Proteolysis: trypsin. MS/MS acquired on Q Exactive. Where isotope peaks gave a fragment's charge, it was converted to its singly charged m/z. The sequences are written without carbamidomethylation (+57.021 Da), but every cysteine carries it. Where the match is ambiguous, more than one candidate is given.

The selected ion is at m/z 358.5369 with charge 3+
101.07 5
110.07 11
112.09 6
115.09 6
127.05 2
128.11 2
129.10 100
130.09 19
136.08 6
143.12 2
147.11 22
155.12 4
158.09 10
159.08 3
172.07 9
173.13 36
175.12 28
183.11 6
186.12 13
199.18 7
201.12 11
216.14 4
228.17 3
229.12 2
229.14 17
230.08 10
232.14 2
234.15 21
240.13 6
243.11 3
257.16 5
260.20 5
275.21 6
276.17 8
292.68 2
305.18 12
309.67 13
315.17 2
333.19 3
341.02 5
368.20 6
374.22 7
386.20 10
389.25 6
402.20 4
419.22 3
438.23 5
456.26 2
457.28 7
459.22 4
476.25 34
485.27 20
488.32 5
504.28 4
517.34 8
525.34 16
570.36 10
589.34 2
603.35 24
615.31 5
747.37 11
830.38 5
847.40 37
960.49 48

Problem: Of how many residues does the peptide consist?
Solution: A total of 11 residues.

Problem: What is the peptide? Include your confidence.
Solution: AGKEVLGNASK (prob. 0.99)

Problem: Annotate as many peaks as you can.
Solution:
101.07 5 a2
110.07 11 ?
112.09 6 ?
115.09 6 ?
127.05 2 ?
128.11 2 ?
129.10 100 y1-18
130.09 19 y1-17
136.08 6 ?
143.12 2 ?
147.11 22 y1
155.12 4 ?
158.09 10 ?
159.08 3 ?
172.07 9 ?
173.13 36 ?
175.12 28 ?
183.11 6 ?
186.12 13 ?
199.18 7 ?
201.12 11 ?
216.14 4 y2-18
228.17 3 ?
229.12 2 ?
229.14 17 ?
230.08 10 ?
232.14 2 ?
234.15 21 y2
240.13 6 b3-17
243.11 3 internal GNA
257.16 5 b3
260.20 5 ?
275.21 6 ?
276.17 8 ?
292.68 2 ?
305.18 12 y3
309.67 13 ?
315.17 2 internal GKE
333.19 3 ?
341.02 5 ?
368.20 6 b4-18
374.22 7 ?
386.20 10 b4
389.25 6 ?
402.20 4 y4-17
419.22 3 y4
438.23 5 ?
456.26 2 ?
457.28 7 a5
459.22 4 y5-17
476.25 34 y5
485.27 20 b5
488.32 5 ?
504.28 4 ?
517.34 8 ?
525.34 16 ?
570.36 10 ?
589.34 2 y6
603.35 24 ?
615.31 5 ?
747.37 11 ?
830.38 5 ?
847.40 37 ?
960.49 48 ?

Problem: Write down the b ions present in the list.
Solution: b3, b4 and b5.

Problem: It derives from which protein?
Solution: Chaperonin 60 subunit beta 1, chloroplastic (CPN60B1, P21240), residues 366 to 376; number of other genes with the same peptide: 3.

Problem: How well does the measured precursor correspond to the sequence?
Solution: Expected m/z 358.5365; deviation +1.1 ppm.